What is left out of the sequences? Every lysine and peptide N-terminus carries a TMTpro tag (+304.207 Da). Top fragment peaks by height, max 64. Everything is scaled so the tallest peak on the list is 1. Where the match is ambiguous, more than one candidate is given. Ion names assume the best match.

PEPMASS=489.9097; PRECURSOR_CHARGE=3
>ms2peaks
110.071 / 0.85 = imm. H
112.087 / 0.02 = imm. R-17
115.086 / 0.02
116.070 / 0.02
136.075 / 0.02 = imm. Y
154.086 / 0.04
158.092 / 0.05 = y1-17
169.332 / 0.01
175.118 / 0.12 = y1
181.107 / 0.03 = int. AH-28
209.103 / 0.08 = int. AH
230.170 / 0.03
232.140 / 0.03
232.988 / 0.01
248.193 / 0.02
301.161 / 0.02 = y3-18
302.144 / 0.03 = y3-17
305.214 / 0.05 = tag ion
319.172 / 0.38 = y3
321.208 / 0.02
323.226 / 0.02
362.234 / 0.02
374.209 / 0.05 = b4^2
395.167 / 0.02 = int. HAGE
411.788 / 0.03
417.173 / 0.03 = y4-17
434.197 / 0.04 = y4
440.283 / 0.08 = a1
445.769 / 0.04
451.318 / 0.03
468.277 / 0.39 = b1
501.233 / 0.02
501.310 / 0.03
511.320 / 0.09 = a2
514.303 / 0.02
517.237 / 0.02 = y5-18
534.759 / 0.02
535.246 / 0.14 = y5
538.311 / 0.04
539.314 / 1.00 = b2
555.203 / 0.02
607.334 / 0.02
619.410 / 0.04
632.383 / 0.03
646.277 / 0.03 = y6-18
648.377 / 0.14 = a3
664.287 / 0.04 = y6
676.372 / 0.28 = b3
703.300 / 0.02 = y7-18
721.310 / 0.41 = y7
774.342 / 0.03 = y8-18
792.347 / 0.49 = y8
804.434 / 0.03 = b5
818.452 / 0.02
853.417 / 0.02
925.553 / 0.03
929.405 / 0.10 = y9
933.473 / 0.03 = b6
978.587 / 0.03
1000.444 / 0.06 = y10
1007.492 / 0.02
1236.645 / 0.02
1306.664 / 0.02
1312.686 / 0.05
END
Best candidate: YAHAGETDGSR
ID confidence: confident
Elemental formula: C55[13C]7H95N17[15N]2O22; Calculated monoisotopic mass: 1466.7075 Da; Mass error: -0.1 ppm; Matched intensity: 87%; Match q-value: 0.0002; Protein match: Protein mono-ADP-ribosyltransferase PARP4 (Parp4, E9PYK3); Species: Mus musculus

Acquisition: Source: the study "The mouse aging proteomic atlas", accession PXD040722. Organism of origin: Mus musculus. Conditions of this sample: strain: C57BL/6J; genotype: wild type; mixed in run: ages 6, 15, 24 and 30 months. The peptides come from proteins digested with trypsin. The experiment used Orbitrap Fusion Lumos as its mass spectrometer.